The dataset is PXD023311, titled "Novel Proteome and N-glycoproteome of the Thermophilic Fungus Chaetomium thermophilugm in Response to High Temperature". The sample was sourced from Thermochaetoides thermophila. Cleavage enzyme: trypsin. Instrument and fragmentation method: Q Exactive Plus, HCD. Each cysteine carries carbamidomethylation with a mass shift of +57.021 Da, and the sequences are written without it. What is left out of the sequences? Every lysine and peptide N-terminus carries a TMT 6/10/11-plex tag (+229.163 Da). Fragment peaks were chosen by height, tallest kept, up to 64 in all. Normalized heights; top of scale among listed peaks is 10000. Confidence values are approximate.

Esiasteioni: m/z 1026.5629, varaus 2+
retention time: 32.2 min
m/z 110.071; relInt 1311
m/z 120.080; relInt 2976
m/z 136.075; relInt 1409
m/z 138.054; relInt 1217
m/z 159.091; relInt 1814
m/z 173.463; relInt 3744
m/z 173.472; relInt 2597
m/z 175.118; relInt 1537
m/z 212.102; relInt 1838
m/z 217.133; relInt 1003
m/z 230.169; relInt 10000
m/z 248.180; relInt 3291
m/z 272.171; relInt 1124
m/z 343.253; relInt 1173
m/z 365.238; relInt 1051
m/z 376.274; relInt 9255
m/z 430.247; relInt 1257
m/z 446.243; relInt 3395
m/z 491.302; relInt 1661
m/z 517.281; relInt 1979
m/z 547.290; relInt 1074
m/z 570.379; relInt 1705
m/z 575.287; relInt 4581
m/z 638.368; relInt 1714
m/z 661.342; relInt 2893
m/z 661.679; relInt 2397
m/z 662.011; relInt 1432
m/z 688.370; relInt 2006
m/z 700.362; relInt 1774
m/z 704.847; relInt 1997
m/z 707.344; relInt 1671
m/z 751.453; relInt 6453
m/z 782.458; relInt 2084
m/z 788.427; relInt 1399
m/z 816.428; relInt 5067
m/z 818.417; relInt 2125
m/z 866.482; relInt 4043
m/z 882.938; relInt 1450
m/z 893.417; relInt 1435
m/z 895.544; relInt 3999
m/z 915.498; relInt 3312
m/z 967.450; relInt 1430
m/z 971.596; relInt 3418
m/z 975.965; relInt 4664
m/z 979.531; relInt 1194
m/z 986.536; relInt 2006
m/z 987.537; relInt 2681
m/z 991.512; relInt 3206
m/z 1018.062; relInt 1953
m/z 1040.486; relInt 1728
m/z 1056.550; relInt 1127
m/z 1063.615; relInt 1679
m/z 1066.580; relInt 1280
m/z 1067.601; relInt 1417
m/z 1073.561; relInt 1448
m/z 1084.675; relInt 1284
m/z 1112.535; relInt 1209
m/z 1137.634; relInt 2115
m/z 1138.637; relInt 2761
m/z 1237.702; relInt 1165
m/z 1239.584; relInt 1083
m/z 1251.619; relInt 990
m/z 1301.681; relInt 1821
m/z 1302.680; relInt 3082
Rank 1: TDELQVASLN(+0.98)LFDK, 99%
Elemental formula: C86[13C]8H152N18[15N]2O30 | Calculated mass: 2051.1192 Da | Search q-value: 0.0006 | Measured neutral mass: 2051.111 Da
Ion assignments: imm(F) = 120.080, intact tag = 230.169, y1 = 376.274, b2 = 446.243, y2 = 491.302, a3 = 547.290, b3 = 575.287, y3 = 638.368, b4 = 688.370, y4 = 751.453, b5 = 816.428, y5 = 866.482, b6 = 915.498, b7 = 986.536, parent-NH3^2 = 1018.062, b8-NH3 = 1056.550, b8 = 1073.561, y8 = 1137.634, y8 M+1 = 1138.637, b10 = 1301.681